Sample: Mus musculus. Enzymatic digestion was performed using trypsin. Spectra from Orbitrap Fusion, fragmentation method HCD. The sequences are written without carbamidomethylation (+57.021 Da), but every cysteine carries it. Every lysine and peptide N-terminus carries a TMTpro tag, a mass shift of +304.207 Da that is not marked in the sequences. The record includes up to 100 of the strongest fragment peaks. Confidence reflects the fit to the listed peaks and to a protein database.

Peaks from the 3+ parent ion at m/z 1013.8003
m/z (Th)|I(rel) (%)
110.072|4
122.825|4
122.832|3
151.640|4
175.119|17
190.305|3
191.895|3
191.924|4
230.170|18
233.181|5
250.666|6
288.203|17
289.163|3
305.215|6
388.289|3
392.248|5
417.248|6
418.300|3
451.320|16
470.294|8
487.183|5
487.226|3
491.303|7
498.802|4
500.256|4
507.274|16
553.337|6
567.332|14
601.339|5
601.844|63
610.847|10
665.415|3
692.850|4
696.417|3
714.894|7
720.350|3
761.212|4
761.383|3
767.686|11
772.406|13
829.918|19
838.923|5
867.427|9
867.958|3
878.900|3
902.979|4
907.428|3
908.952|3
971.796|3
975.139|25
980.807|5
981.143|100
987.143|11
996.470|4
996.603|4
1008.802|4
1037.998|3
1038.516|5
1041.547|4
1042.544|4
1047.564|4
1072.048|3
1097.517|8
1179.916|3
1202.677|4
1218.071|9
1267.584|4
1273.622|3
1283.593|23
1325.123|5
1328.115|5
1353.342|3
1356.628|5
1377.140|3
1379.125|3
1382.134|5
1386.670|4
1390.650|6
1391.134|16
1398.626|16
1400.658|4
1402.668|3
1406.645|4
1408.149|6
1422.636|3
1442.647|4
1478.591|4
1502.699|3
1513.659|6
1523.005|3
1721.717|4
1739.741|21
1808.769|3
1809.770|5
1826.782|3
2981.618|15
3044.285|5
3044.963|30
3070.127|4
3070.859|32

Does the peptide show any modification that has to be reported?
Yes (phosphorylation on S6).

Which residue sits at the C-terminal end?
R (arginine).

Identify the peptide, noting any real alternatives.
SDKGHS[Phospho]PEDDWTEFSSEEIR, 0.99

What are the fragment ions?
175.119 → y1
288.203 → y2
417.248 → y3
720.350 → y6
867.427 → y7
996.470 → y8
1097.517 → y9
1283.593 → y10
1398.626 → y11
1513.659 → y12
1739.741 → y14
392.248 → b1
507.274 → b2
470.294 → b3++
996.603 → b4
498.802 → b4++
567.332 → b5++
878.900 → b10++
1721.717 → y14-H2O
1808.769 → y15-H3PO4
1218.071 → y18-H3PO4++
1202.677 → b6-H3PO4
601.844 → b6-H3PO4++
714.894 → b8-H3PO4++
772.406 → b9-H3PO4++
829.918 → b10-H3PO4++
1037.998 → b13-H3PO4++
981.143 → parent-H3PO4+++
110.072 → Imm-H
305.215 → intact tag
1809.770 → y15-H3PO4 isotope

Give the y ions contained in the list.
y1, y2, y3, y6, y7, y8, y9, y10, y11, y12 and y14.